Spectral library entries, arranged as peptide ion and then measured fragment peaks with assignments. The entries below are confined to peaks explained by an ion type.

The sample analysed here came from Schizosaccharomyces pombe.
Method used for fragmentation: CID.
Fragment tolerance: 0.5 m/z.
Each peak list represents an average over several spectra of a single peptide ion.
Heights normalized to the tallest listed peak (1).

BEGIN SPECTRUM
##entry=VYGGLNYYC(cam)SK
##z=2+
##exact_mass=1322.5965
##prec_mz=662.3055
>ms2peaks
235.2,0.11 [a(2)]
263.3,0.09 [b(2)]
377.3,0.08 [b(4)]
394.2,0.10 [y(3)]
557.3,0.32 [y(4)]
587.4,0.10 [b(6)-17]
613.0,0.39 [y(10)(2+)]
653.6,0.61 [precursor-18(2+)]
750.3,0.08 [b(7)-17]
834.4,0.51 [y(6)]
835.3,0.12 [y(6) 13C]
947.5,0.08 [y(7)]
1004.5,0.18 [y(8)]
1061.5,1.00 [y(9)]
1062.6,0.36 [y(9) 13C]
END SPECTRUM
Confidence: 99%

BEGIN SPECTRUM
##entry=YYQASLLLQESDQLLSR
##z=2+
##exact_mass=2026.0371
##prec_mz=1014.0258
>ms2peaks
375.3,0.23 [y(3)]
488.4,0.36 [y(4)]
731.6,0.30 [y(6)]
818.4,0.60 [y(7)]
839.4,0.32 [b(7)]
842.1,0.23 [y(15)-18(2+)]
929.5,0.21 [y(8)-18]
934.4,0.26 [b(8)-18]
947.7,0.95 [y(8)]
952.6,0.42 [b(8)]
1075.5,0.49 [y(9)]
1080.5,0.23 [b(9)]
1188.6,0.71 [y(10)]
1189.7,0.25 [y(10) 13C]
1209.5,0.36 [b(10)]
1296.5,0.30 [b(11)]
1301.7,0.37 [y(11)]
1501.8,0.26 [y(13)]
1539.6,0.35 [b(13)]
1652.7,0.56 [b(14)]
1653.8,0.20 [b(14) 13C]
1748.8,0.23 [b(15)-17]
1765.8,1.00 [b(15)]
1766.8,0.47 [b(15) 13C]
1852.8,0.28 [b(16)]
END SPECTRUM
Confidence: 99%